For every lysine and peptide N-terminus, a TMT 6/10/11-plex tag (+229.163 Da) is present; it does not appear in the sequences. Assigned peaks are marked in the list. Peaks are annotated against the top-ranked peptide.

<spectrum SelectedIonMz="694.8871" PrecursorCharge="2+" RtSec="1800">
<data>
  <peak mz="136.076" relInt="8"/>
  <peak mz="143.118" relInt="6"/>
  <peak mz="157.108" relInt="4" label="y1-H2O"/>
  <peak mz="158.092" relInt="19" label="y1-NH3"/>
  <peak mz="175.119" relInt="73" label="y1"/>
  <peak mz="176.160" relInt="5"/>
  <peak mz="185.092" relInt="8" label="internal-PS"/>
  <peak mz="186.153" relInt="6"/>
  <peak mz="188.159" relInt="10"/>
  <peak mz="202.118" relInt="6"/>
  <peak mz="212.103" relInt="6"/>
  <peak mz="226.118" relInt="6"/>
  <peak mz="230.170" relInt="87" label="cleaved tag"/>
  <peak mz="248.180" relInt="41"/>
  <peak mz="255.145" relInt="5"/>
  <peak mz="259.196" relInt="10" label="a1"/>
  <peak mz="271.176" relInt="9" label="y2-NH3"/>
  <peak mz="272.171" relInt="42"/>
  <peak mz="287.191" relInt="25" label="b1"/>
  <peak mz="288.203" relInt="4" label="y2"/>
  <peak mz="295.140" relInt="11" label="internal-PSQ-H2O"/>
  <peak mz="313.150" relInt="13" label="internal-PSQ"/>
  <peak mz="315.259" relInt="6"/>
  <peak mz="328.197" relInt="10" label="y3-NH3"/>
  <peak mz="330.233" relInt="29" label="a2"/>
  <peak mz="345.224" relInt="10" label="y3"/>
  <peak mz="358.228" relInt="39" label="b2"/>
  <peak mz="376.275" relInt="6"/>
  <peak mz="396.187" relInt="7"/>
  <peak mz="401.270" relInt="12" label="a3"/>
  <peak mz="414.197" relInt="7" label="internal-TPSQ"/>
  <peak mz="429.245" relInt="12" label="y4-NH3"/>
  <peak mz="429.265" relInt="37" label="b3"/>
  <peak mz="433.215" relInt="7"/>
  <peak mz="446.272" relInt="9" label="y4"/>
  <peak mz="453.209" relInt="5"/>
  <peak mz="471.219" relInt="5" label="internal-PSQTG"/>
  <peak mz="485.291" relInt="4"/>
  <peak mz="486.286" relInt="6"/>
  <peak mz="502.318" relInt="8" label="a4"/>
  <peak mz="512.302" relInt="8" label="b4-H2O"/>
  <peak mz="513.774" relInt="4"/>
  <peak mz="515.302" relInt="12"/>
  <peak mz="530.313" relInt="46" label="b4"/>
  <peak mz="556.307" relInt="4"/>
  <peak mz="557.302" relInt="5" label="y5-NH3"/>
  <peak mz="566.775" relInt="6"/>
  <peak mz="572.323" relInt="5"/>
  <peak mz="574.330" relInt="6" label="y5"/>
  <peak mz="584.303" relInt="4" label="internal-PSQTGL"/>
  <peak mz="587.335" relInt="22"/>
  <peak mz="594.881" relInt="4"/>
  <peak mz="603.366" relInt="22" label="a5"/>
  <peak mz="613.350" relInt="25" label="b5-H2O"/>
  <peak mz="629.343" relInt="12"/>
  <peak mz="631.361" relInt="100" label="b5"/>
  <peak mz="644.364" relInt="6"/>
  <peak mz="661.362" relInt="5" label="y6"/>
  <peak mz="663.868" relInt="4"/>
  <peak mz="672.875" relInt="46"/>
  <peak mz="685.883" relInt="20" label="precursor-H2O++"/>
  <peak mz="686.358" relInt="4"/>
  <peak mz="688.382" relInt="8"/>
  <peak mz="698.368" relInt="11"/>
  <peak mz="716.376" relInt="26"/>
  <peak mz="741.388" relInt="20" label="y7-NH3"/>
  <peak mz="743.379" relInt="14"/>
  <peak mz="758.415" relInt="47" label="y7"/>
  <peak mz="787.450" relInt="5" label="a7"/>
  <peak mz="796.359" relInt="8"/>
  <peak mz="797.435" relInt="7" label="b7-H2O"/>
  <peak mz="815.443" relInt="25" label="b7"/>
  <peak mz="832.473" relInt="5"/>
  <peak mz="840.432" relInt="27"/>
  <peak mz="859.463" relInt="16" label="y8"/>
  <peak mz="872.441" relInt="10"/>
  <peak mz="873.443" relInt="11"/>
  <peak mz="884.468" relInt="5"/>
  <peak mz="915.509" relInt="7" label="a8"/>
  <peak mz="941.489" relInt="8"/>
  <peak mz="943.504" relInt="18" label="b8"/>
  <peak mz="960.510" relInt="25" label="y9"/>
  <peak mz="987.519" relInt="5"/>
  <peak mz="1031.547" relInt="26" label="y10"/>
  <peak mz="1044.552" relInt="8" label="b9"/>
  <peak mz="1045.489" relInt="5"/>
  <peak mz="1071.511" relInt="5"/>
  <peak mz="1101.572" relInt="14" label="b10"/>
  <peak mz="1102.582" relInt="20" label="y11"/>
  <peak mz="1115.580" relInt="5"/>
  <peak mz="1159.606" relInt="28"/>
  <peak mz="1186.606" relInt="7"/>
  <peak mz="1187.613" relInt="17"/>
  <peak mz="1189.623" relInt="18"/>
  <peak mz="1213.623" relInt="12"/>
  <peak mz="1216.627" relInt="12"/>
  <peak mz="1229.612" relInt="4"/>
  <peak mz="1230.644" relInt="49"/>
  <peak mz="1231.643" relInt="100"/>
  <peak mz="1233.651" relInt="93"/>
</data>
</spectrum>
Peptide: GAATTPSQTGLR - 99%
PTMs: only the fixed ones | Calculated mass: 1387.7622 Da | Error: -1.9 ppm | Intensity explained: 53% | Bond coverage: 11 of 11

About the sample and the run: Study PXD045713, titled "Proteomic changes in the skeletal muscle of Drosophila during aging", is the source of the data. organism=Drosophila melanogaster. Conditions of this sample: run type: fraction series; strain: w1118; material: thorax (skeletal muscle), male; mixed conditions: age 1 week and 8 weeks; fraction: 10. The proteins had been digested by trypsin. Acquisition: HCD on Orbitrap Fusion.